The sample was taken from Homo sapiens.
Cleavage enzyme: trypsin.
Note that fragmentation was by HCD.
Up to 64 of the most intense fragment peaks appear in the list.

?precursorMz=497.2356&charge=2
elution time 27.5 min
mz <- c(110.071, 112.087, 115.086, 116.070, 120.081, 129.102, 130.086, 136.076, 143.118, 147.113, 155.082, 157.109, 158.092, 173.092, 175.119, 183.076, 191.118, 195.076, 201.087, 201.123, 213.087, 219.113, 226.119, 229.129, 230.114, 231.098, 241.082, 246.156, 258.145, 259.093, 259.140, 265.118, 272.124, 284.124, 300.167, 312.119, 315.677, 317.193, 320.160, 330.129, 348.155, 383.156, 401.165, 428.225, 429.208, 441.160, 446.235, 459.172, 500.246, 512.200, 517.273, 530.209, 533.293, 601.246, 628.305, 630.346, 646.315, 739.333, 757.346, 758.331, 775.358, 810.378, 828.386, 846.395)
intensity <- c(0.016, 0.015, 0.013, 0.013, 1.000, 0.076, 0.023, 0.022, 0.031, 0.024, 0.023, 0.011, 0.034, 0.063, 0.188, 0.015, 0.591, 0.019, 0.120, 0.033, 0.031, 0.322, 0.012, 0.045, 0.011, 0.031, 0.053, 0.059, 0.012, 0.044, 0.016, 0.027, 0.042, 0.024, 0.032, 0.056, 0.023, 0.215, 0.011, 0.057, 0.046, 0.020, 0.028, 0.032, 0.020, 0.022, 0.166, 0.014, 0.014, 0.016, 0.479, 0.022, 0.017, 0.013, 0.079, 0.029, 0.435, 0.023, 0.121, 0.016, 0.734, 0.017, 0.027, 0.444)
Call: FAQ(+0.98)EAEAAR 99%
Monoisotopic mass: 992.4563 Da | Precursor error: +0.3 ppm | From protein: Neurofilament heavy polypeptide (NEFH, P12036) | Location: 205-213 | Measured neutral mass: 992.457 Da | Stretches of unproven order: none
Peak assignments:
ion	m/z
immonium R-NH3	112.087
immonium F	120.081
y1-H2O	157.109
y1-NH3	158.092
AQ(+0.98)-CO internal	173.092
y1	175.119
a2	191.118
AQ(+0.98) internal	201.087
b2	219.113
y2-NH3	229.129
Q(+0.98)E-CO internal	231.098
Q(+0.98)E-H2O internal	241.082
y2	246.156
Q(+0.98)E internal	259.093
y5(2+)	259.140
AEA internal	272.124
y3-NH3	300.167
AQ(+0.98)E-H2O internal	312.119
y3	317.193
a3	320.160
AQ(+0.98)E internal	330.129
b3	348.155
AQ(+0.98)EA internal	401.165
y4-H2O	428.225
y4-NH3	429.208
y4	446.235
Q(+0.98)EAE internal	459.172
y5-NH3	500.246
y5	517.273
y6-H2O	628.305
y6	646.315
y7-H2O	757.346
y7-NH3	758.331
y7	775.358
y8-H2O	828.386
y8	846.395